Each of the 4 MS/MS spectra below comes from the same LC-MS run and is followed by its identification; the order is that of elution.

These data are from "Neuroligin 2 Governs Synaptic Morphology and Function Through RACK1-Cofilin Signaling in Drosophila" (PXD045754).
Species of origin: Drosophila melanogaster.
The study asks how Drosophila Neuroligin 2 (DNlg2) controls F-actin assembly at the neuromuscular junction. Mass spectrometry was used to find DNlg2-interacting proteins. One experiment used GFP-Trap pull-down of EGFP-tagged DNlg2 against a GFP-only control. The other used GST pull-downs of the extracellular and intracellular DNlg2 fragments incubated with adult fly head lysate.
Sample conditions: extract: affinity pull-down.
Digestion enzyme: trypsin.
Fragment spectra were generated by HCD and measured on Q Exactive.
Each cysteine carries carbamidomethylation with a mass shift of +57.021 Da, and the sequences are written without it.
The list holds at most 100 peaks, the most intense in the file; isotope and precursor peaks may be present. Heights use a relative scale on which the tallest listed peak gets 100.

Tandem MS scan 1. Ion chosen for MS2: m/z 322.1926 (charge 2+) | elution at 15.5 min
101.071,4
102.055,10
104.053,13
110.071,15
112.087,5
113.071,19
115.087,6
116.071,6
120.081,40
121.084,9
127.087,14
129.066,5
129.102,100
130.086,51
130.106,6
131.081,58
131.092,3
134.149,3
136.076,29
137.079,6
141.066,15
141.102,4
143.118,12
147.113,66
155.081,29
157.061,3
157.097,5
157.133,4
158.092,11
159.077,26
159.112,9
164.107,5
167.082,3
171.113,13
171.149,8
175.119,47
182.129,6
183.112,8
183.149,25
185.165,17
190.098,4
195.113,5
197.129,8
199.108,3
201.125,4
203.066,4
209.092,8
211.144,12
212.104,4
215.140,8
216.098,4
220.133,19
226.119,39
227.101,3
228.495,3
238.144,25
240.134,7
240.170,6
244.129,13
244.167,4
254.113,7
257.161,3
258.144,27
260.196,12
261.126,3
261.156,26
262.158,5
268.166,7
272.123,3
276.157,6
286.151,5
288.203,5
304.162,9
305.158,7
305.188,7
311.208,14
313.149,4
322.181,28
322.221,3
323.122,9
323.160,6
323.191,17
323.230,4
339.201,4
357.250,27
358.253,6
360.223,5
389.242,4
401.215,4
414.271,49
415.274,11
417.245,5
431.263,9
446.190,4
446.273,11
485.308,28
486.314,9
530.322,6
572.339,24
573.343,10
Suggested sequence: ASAGPLK - 99%
Elemental formula: C28H50N8O9
Error: +0.9 ppm
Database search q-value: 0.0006
Measured neutral mass: 642.371 Da
Annotated peaks: [(147.113, "y1 +K"), (260.196, "y2 +L"), (357.250, "y3 +P"), (414.271, "y4 +G"), (485.308, "y5 +A"), (572.339, "y6 +S"), (159.077, "b2 +AS"), (129.102, "y1-H2O"), (130.086, "y1-NH3"), (141.066, "b2-H2O"), (212.104, "b3-H2O"), (131.081, "a2"), (216.098, "internal SAG"), (226.119, "internal AGP"), (268.166, "internal GPL"), (313.149, "internal SAGP"), (339.201, "internal AGPL"), (130.106, "y1-H2O isotope"), (131.092, "y1-NH3 isotope"), (358.253, "y3 isotope"), (415.274, "y4 isotope"), (486.314, "y5 isotope"), (573.343, "y6 isotope")]

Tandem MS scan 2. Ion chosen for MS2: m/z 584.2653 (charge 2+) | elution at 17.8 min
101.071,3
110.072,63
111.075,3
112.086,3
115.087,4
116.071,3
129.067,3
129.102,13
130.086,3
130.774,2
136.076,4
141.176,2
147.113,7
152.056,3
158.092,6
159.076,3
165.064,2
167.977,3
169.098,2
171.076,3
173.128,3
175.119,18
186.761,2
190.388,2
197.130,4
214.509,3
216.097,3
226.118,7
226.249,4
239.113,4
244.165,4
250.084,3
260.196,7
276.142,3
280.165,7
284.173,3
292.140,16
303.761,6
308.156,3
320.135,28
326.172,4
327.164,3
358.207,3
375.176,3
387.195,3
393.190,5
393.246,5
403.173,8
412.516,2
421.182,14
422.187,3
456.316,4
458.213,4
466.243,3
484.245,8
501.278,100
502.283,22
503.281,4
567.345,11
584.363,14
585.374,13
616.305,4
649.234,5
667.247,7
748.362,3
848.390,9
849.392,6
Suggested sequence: (-17.03)-QAHTMDPQTR - 99%
Elemental formula: C47H74N16O17S
Error: +1.9 ppm
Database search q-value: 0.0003
From protein: Fatty acid synthase (FASN3, Q7PLB8)
Measured neutral mass: 1166.516 Da
Annotated peaks: [(175.119, "y1 +R"), (501.278, "y4 +PQT"), (616.305, "y5 +D"), (848.390, "y7 +TM"), (320.135, "b3 +(-17.03)-QAH"), (421.182, "b4 +T"), (667.247, "b6 +MD"), (158.092, "y1-NH3"), (387.195, "y3-NH3"), (165.064, "b2-H2O"), (403.173, "b4-H2O"), (649.234, "b6-H2O"), (292.140, "a3"), (393.190, "a4"), (226.118, "internal PQ"), (239.113, "internal HT"), (327.164, "internal PQT"), (101.071, "immonium Q"), (110.072, "immonium H"), (112.086, "immonium R-NH3"), (111.075, "immonium H isotope"), (422.187, "b4 isotope"), (502.283, "y4 isotope"), (849.392, "y7 isotope")]

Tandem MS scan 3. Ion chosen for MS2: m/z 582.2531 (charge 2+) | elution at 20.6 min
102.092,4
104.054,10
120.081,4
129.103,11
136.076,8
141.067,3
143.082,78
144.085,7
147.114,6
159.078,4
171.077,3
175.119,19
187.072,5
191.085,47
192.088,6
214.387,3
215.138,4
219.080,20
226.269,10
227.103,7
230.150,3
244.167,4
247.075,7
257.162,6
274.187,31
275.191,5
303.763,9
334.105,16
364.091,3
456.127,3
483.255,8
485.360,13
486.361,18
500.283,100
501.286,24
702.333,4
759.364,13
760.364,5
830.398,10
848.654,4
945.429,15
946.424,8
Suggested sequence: SMDAGSDPEVR - 99%
Elemental formula: C45H74N14O20S
Error: -0.7 ppm
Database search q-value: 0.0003
From protein: FI07923p (Karybeta3, Q9VN44)
Measured neutral mass: 1162.492 Da
Annotated peaks: [(175.119, "y1 +R"), (274.187, "y2 +V"), (500.283, "y4 +PE"), (759.364, "y7 +GSD"), (830.398, "y8 +A"), (945.429, "y9 +D"), (219.080, "b2 +SM"), (334.105, "b3 +D"), (257.162, "y2-NH3"), (483.255, "y4-NH3"), (191.085, "a2"), (159.078, "internal DA-CO"), (187.072, "internal DA"), (227.103, "internal PE"), (247.075, "internal MD"), (104.054, "immonium M"), (192.088, "a2 isotope"), (275.191, "y2 isotope"), (501.286, "y4 isotope"), (760.364, "y7 isotope"), (946.424, "y9 isotope")]

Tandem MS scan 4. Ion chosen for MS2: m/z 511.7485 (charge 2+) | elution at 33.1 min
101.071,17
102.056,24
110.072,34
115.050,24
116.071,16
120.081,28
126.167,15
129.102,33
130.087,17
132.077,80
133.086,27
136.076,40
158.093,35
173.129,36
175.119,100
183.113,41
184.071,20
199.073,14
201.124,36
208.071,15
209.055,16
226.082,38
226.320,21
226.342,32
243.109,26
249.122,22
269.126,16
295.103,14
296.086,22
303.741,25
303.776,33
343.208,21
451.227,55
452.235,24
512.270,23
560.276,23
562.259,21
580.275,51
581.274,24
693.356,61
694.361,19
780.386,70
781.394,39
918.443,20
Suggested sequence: NQSLEFER - 99%
Elemental formula: C43H67N13O16
Error: -0.4 ppm
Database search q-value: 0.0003
Measured neutral mass: 1021.482 Da
Annotated peaks: [(175.119, "y1 +R"), (451.227, "y3 +FE"), (580.275, "y4 +E"), (693.356, "y5 +L"), (780.386, "y6 +S"), (243.109, "b2 +NQ"), (158.093, "y1-NH3"), (562.259, "y4-H2O"), (226.082, "b2-NH3"), (101.071, "immonium Q"), (102.056, "immonium E"), (120.081, "immonium F"), (452.235, "y3 isotope"), (581.274, "y4 isotope"), (694.361, "y5 isotope"), (781.394, "y6 isotope")]